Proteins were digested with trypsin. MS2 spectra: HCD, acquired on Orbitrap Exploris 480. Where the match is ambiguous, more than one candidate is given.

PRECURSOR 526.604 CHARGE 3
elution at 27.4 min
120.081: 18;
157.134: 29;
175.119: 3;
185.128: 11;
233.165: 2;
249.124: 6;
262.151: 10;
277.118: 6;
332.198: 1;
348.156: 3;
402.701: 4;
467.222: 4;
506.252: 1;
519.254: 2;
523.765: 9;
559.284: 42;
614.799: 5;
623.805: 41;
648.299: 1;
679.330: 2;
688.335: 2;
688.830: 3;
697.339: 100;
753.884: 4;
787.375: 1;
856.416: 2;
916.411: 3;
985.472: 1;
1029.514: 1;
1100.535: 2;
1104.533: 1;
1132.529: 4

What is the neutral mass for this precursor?
Applying (m/z − 1.00728) × 3 yields 1576.790 Da.

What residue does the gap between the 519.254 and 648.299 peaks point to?
Measured gap 129.045 versus residue mass 129.043: a match to glutamate (E).

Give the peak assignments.
175.119 y1+; 262.151 y2+; 519.254 y4+; 648.299 y5+; 402.701 y6++; 467.222 y7++; 523.765 y8++; 559.284 y9++; 623.805 y10++; 697.339 y11++; 753.884 y12++; 185.128 b2+; 332.198 b3+; 787.375 y6-NH3+; 916.411 y7-NH3+; 1100.535 y9-NH3+; 614.799 y10-H2O++; 688.335 y11-H2O++; 688.830 y11-NH3++; 157.134 a2+; 249.124 internal FE-CO; 277.118 internal FE; 348.156 internal FEA; 120.081 imm. F

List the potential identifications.
ALFEAIEREQESR
Assignment confidence: 0.99
Lower-ranked matches: nothing close

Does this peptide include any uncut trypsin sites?
1, namely after R8.